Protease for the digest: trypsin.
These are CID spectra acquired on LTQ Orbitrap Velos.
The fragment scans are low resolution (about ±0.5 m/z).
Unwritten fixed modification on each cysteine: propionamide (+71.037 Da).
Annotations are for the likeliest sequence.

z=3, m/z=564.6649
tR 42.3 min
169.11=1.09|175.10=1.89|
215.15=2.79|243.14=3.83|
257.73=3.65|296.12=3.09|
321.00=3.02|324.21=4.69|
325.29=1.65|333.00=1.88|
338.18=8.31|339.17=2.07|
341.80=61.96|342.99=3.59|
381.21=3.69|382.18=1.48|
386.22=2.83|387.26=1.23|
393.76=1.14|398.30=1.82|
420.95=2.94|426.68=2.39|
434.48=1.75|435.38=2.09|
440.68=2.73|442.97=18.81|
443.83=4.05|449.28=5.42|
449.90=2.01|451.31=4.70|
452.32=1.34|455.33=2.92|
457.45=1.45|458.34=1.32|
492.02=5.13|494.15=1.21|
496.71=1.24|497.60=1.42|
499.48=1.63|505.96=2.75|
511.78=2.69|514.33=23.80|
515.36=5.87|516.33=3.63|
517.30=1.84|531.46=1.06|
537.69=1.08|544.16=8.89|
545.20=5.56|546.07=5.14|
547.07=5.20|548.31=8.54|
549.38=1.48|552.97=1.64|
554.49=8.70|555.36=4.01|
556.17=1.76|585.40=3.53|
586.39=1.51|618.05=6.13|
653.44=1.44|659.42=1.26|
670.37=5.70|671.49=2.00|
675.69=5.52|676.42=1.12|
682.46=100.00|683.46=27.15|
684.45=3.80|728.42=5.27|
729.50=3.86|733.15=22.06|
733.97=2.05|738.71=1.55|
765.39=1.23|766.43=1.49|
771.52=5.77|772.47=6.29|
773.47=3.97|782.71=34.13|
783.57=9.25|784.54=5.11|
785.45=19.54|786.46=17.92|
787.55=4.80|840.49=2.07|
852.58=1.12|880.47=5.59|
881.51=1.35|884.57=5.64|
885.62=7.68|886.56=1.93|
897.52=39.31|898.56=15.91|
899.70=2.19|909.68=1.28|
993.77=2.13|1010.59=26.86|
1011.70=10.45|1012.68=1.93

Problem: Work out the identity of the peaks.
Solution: 514.33 = y4 | 585.40 = y5 +A | 682.46 = y6 +P | 455.33 = y9^2+ +GGI | 618.05 = y12^2+ +VLL | 733.15 = y14^2+ +DD | 782.71 = y15^2+ +V | 670.37 = b6 | 840.49 = b8 +LG | 420.95 = b8^2+ | 897.52 = b9 +G | 449.28 = b9^2+ | 1010.59 = b10 +I | 505.96 = b10^2+ | 554.49 = b11^2+ +P | 341.80 = y10^3+ or y6^2+ | 515.36 = y4 iso1 | 586.39 = y5 iso1 | 671.49 = b6 iso1 | 683.46 = y6 iso1 | 898.56 = b9 iso1 | 1011.70 = b10 iso1

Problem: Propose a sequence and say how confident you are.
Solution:
1. KVDDVLLGGIPAPNRK 99%

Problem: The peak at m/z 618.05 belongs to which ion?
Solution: The peak at m/z 618.05 belongs to y12^2+, i.e. the last 12 residues (VLLGGIPAPNRK), charge 2+.

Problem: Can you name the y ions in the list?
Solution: y4, y5, y6, y9, y12, y14 and y15.